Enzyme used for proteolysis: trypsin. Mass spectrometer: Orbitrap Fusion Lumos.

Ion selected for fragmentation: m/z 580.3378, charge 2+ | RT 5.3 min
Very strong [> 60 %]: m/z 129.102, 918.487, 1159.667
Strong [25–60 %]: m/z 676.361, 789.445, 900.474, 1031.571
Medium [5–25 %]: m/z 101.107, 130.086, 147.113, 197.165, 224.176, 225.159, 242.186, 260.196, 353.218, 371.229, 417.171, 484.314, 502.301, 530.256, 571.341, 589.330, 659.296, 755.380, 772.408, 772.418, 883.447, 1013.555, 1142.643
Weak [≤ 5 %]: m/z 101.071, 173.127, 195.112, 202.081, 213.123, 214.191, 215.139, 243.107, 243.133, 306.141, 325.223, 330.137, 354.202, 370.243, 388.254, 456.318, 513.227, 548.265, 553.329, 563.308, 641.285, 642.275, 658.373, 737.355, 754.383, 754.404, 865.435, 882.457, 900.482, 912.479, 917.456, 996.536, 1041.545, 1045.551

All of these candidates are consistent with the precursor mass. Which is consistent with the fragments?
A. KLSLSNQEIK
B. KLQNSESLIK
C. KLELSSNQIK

Answer: C, KLELSSNQIK.

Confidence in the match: 99%
Peak labels: {"Imm-Q": 101.071, "a1+": 101.107, "y1-H2O+": 129.102, "y1-NH3+": 130.086, "y1+": 147.113, "internal-SN": 202.081, "a2+": 214.191, "internal-LE-CO": 215.139, "b2-H2O+": 224.176, "b2-NH3+": 225.159, "b2+": 242.186, "internal-NQ": 243.107, "internal-LE": 243.133, "y2+": 260.196, "b3-H2O+": 353.218, "b3-NH3+": 354.202, "y3-H2O+": 370.243, "b3+": 371.229, "y3+": 388.254, "internal-SSNQ": 417.171, "a4+": 456.318, "b4+": 484.314, "y4+": 502.301, "b5-H2O+": 553.329, "b5+": 571.341, "y5+": 589.330, "b6+": 658.373, "y6+": 676.361, "b7-H2O+": 754.404, "b7+": 772.418, "y7+": 789.445, "b8-NH3+": 883.447, "b8+": 900.482, "y8+": 918.487, "b9-NH3+": 996.536, "b9+": 1013.555, "y9+": 1031.571, "parent+": 1159.667}